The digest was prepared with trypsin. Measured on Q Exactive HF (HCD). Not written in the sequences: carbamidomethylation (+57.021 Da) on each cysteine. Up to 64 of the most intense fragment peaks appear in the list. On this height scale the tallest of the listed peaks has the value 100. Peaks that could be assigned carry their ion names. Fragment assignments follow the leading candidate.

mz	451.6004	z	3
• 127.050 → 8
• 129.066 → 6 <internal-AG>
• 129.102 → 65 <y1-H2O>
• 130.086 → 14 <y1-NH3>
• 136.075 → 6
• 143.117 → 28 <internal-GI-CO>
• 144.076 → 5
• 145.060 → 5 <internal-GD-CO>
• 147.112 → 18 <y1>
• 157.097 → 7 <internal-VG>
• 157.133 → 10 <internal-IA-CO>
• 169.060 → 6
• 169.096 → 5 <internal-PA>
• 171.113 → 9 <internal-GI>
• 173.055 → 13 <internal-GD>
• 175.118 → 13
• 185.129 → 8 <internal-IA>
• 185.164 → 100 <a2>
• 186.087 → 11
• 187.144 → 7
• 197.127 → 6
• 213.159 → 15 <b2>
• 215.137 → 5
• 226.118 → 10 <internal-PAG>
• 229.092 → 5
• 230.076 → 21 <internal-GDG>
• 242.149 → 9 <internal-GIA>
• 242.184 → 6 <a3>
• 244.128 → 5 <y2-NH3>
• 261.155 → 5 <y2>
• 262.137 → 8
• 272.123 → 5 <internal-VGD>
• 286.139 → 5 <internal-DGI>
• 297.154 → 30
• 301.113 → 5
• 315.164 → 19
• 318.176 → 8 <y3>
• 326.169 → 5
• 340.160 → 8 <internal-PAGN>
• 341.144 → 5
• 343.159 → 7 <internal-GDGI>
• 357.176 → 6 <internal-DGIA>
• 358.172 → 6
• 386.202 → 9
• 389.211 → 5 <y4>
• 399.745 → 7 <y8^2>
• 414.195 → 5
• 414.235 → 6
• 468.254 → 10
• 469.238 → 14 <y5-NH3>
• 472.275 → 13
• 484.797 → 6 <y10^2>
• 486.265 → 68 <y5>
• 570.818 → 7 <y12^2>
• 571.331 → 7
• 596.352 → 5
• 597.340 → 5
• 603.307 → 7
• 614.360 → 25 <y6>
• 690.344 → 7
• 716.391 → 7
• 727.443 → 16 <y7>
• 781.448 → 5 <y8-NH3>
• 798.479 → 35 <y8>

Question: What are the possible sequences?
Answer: IVGDGIAIKPAGNK, probability 99%

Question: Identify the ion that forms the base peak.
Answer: mz=185.164; ion=a2; description=the first 2 residues (IV), charge 1+, minus CO

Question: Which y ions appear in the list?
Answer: y1, y2, y3, y4, y5, y6, y7, y8, y10 and y12.